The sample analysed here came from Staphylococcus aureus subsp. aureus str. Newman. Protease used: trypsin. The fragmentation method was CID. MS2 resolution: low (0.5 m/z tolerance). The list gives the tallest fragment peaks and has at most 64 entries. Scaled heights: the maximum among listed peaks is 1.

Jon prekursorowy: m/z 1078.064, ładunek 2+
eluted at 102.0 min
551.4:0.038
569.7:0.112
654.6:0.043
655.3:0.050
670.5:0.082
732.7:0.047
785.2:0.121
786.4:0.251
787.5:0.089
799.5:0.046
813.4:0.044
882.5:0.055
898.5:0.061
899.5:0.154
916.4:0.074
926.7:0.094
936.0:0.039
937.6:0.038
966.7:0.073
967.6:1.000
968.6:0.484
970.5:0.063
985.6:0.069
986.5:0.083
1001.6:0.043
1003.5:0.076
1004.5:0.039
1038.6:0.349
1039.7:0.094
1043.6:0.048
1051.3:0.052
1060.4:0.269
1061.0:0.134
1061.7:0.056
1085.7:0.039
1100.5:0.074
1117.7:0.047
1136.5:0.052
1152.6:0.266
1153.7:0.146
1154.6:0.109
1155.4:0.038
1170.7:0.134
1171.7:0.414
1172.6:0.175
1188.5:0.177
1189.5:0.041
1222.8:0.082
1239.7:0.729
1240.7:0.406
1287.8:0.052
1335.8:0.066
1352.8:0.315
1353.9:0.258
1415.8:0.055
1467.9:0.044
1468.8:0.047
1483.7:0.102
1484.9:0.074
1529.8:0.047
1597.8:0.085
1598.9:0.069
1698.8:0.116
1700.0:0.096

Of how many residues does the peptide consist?
20 amino acid residues.

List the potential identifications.
1. QSQITNMLSNAPAETSTLIK[Label:13C(6)15N(2)] - 99%

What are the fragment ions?
mz,ion
551.4,y5-H2O+
655.3,b6-NH3+
670.5,y6+
785.2,b7-H2O+
786.4,b7-NH3+
787.5,b7-NH3+ isotope
898.5,b8-H2O+
899.5,b8-NH3+
916.4,b8+
967.6,y9+
968.6,y9+ isotope
970.5,y18++
985.6,b9-H2O+
986.5,b9-NH3+
1003.5,b9+
1004.5,b9+ isotope
1038.6,y10+
1039.7,y10+ isotope
1100.5,b10-NH3+
1117.7,b10+
1152.6,y11+
1153.7,y11+ isotope
1170.7,b11-H2O+
1188.5,b11+
1189.5,b11+ isotope
1239.7,y12+
1240.7,y12+ isotope
1335.8,y13-NH3+
1352.8,y13+
1353.9,y13+ isotope
1468.8,b14-NH3+
1483.7,y14+
1484.9,y14+ isotope
1597.8,y15+
1598.9,y15+ isotope
1698.8,y16+
1700.0,y16+ isotope

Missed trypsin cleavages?
No missed cleavages.

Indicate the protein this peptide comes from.
Ribonuclease BN (NWMN_1821, A0A0H3K978), residues 119 to 138.

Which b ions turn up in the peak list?
b8, b9, b10 and b11.

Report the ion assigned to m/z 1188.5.
m/z: 1188.5 | Ion: b11+ | Description: the first 11 residues (QSQITNMLSNA), charge 1+